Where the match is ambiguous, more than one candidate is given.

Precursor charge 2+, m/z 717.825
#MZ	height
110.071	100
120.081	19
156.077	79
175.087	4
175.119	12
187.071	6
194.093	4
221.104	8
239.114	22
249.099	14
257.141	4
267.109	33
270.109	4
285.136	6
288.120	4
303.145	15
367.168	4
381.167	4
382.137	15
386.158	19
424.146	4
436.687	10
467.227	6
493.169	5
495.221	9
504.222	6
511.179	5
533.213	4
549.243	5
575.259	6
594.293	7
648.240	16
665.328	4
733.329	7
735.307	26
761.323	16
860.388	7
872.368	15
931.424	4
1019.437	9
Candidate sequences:
1. HEHEDIVASNFH	almost certain, 99%
Bonds covered: 8 of 11; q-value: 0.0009; From protein: Putative nickel-responsive regulator (nikR, A0A558G1C1); Location: 77-88
Peaks accounted for: 110.071: immonium H; 156.077: y1+; 267.109: b2+; 239.114: a2+; 386.158: b3-H2O+; 120.081: immonium F; 648.240: b5+; 761.323: b6+; 382.137: int. HED; 303.145: y2+; 249.099: b2-H2O+; 495.221: int. HEDI; 860.388: b7+; 733.329: a6+; 575.259: y5+; 285.136: y2-H2O+; 504.222: y4+; 511.179: int. EHED; 381.167: b6++; 931.424: b8+; 533.213: b4+

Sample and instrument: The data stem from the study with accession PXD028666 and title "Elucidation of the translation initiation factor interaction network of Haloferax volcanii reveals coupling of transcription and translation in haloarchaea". The sample was sourced from Haloferax volcanii. Nickel-chelating Sepharose affinity eluates dialyzed, trypsin digested, C18 desalted; nanoLC on 50 cm C18 column, Orbitrap Velos Pro, data-dependent CID or HCD MS/MS; Proteome Discoverer SEQUEST search. The proteins had been digested by trypsin. Recorded with HCD fragmentation (instrument: LTQ Orbitrap Velos).